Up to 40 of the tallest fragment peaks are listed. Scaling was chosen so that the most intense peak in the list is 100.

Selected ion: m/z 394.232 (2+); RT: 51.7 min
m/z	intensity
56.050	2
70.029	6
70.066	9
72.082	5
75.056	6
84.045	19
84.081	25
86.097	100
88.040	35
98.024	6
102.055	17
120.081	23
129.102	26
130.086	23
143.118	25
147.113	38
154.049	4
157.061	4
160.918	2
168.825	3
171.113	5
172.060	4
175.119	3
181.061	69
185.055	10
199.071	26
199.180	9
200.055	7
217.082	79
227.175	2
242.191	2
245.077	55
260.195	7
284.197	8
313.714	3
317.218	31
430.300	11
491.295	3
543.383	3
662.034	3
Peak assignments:
86.097,immonium L/I
217.082,a(2)
245.077,b(2)
147.113,y(1)
88.040,a(1)
317.218,y(3)
129.102,y(1)-H2O
84.081,immonium K-NH3
143.118,int LG-CO
130.086,y(1)-NH3
84.045,immonium E-H2O
102.055,immonium E
430.300,y(4)
199.180,int LL-CO
284.197,int LLG
260.195,y(2)
171.113,int LG
543.383,y(5)
227.175,int LL
Best match: DELLGLK
Chance of being right: 0.99
Modified residues: none
Chemical formula: C35H62N8O12
Theoretical neutral mass: 786.4487 Da
Matched intensity: 72%
Backbone bonds with an ion: 5 of 6
Protein match: DNA-directed RNA polymerase subunit beta' (rpoC, A0A0B6AHY8)
Protein positions: 1156-1162
Taxon: Priestia megaterium
Neutral mass: 786.449 Da
Order not shown by the fragments: D1-E2

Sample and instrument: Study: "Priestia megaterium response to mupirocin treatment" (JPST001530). The sample is from Priestia megaterium NBRC 15308 = ATCC 14581. Sample conditions: strain: NBRC 15308 (ATCC 14581). The protease here was trypsin. These spectra were measured on Q Exactive.